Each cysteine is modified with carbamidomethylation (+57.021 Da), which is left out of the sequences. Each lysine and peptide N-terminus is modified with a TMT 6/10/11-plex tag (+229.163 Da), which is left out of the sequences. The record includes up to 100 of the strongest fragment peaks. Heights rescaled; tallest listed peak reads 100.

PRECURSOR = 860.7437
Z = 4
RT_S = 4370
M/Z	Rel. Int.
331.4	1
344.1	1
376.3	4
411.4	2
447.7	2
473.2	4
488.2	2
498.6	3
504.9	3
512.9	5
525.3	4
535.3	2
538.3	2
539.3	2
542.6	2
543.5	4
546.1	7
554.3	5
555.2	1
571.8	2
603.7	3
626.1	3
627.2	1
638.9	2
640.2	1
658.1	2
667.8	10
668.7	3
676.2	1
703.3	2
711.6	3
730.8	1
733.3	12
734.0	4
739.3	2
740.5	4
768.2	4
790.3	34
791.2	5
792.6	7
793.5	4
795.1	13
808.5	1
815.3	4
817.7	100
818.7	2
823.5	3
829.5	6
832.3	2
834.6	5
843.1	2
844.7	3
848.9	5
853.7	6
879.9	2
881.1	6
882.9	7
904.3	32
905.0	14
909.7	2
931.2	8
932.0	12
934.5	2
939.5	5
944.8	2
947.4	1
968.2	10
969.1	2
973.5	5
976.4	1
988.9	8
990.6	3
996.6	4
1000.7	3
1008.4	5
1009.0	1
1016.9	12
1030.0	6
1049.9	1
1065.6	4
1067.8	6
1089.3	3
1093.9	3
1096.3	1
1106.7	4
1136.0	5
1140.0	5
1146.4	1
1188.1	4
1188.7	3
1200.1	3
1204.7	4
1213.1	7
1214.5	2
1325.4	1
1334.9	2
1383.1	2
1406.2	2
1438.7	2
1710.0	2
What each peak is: 376.3 -> y1 | 1065.6 -> y7 | 817.7 -> y10(2+) | 932.0 -> y12(2+) | 1106.7 -> b7 | 1334.9 -> b9 | 667.8 -> b9(2+) | 733.3 -> b10(2+) | 790.3 -> b11(2+) | 904.3 -> b13(2+) | 990.6 -> b6-17
Sequence: LPQYYIVVEMLEVPNKPTQLSYK
How sure: 0.99
PTMs: only the fixed ones
Elemental formula: C153[13C]12H262N31[15N]3O42S
Monoisotopic mass: 3438.9445 Da
Mass error: +0.3 ppm
Intensity explained: 41%
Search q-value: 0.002
From protein: Mediator of RNA polymerase II transcription subunit 14 (MED14, O60244)
Species: Homo sapiens
Observed mass: 3438.946 Da
Order not shown by the fragments: L1-V7, V8-E9, E12-V13, P14-K16, P17-Y22

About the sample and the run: The origin of the sample is Homo sapiens. Experimental condition: material: cell line lysate. enzyme=trypsin. Spectra were recorded on Orbitrap Fusion using CID fragmentation. Fragment masses are of low resolution, good to about 0.5 m/z.